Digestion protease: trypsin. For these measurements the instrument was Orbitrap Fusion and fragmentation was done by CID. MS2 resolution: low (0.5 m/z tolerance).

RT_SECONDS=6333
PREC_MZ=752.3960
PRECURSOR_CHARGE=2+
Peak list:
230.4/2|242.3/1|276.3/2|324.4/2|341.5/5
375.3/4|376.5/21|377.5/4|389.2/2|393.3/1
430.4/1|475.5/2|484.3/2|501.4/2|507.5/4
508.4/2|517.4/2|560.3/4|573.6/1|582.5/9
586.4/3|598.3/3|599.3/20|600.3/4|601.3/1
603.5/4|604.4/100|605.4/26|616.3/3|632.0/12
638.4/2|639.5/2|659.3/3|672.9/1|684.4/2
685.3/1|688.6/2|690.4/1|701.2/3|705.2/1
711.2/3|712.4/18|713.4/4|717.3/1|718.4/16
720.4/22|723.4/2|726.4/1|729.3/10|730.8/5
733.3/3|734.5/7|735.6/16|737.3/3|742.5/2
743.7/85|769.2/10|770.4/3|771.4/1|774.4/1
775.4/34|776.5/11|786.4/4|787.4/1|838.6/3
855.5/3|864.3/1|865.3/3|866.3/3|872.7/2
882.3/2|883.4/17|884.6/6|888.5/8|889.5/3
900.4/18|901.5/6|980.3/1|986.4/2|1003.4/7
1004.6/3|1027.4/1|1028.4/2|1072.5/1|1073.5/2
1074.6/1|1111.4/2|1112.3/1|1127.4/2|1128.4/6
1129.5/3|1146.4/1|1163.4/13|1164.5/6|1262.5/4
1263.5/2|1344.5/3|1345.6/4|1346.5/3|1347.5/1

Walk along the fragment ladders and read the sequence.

With m/z 752.3960 and charge 2+, the precursor has a neutral mass of 1502.777 Da.

Stepping through the y ions from the C-terminus, beginning from water plus a proton (19.018):
y1 376.5: +357.5 = K(+229.16)
y2 507.5: +131.0 = M
y3 604.4: +96.9 = P
y4 718.4: +114.0 = N
y5 775.4: +57.0 = G
y6 888.5: +113.1 = L/I
y7 1003.4: +114.9 = D
y8 1163.4: +160.0 = C(+57.02)
y9 1262.5: +99.1 = V
Subtract the last y ion from the whole peptide (MH+): 241.3 = perhaps L/I + Q (order unknown)

Reading the b ions from the N-terminus, with a proton (1.007) as the start:
b 616.3: +615.3 = a gap, not read here
b 729.3: +113.0 = L/I
b 786.4: +57.1 = G
b 900.4: +114.0 = N
b 1128.4: +228.0 = perhaps D + L/I, or E + V, or M + P, or N + N (order unknown)
Remainder from the last b ion to MH+ minus water: 357.4 = K(+229.16)

Reading, N- to C-terminus: [gap 241.3]VC(+57.02)DLGNPMK(+229.16) (unresolved stretches are given as masses). Each L may be isoleucine.

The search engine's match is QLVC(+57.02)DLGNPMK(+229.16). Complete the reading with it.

241.3: QL, 241.143 by calculation
The peptide's calculated mass is 1502.779 Da.

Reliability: confident
Ions assigned:
* 604.4 = y3+
* 743.7 = prec-H2O++
* 775.4 = y5+
* 605.4 = y3+ M+1
* 376.5 = y1+
* 599.3 = b5-NH3+
* 900.4 = b8+
* 712.4 = b6-NH3+
* 883.4 = b8-NH3+
* 718.4 = y4+
* 1163.4 = y8+
* 632.0 = y9++
* 776.5 = y5+ M+1
* 769.2 = b7-NH3+
* 729.3 = b6+
* 582.5 = y8++
* 888.5 = y6+
* 1003.4 = y7+
* 901.5 = b8+ M+1
* 884.6 = b8-NH3+ M+1
* 1164.5 = y8+ M+1
* 1128.4 = b10+
* 1262.5 = y9+
* 600.3 = b5-NH3+ M+1
* 713.4 = b6-NH3+ M+1
* 507.5 = y2+
* 786.4 = b7+
* 377.5 = y1+ M+1
* 1004.6 = y7+ M+1
* 711.2 = b6-H2O+
* 598.3 = b5-H2O+
* 770.4 = b7-NH3+ M+1
* 1129.5 = b10+ M+1
* 616.3 = b5+
* 889.5 = y6+ M+1
* 586.4 = y3-H2O+
* 882.3 = b8-H2O+
* 1111.4 = b10-NH3+
* 484.3 = b4-NH3+
* 688.6 = y10++
* 1263.5 = y9+ M+1
* 1112.3 = b10-NH3+ M+1
* 787.4 = b7+ M+1